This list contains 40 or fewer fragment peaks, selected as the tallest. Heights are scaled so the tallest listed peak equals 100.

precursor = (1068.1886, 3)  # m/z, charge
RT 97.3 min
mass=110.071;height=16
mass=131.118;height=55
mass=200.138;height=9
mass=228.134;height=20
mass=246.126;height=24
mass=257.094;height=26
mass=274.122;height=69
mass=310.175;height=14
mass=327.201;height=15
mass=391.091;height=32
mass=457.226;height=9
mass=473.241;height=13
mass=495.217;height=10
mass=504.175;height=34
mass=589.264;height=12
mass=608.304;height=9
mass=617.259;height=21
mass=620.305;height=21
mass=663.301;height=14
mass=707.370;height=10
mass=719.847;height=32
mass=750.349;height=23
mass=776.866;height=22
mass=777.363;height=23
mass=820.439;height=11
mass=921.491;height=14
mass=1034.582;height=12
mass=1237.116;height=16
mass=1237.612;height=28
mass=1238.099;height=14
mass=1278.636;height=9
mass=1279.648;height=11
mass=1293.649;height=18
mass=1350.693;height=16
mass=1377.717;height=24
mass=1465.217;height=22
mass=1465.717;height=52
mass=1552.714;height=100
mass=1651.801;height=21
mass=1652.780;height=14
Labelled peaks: 110.071 (Imm-H), 246.126 (a2), 274.122 (b2), 310.175 (y2), 391.091 (internal-C(+57.02)N(+0.98)D), 457.226 (internal-N(+0.98)DIL), 473.241 (y3), 495.217 (internal-IDEH), 504.175 (b4), 589.264 (a5), 617.259 (b5), 620.305 (y4), 719.847 (b12++), 776.866 (y14++), 777.363 (y14++ isotope), 1237.116 (y22++), 1237.612 (y22++ isotope), 1293.649 (y23++), 1465.217 (y26++), 1465.717 (y26++ isotope), 1552.714 (y14)
Proposed peptide: IC(+57.02)N(+0.98)DILTIIDEHLVPSSSTGESTVFYYK, probability 90%
Explained intensity: 64%; Bond coverage: 9 of 27; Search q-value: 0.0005

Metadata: The specimen is from Marchantia polymorpha. Enzyme used for proteolysis: trypsin. Fragmentation by HCD; spectra measured on Q Exactive Plus.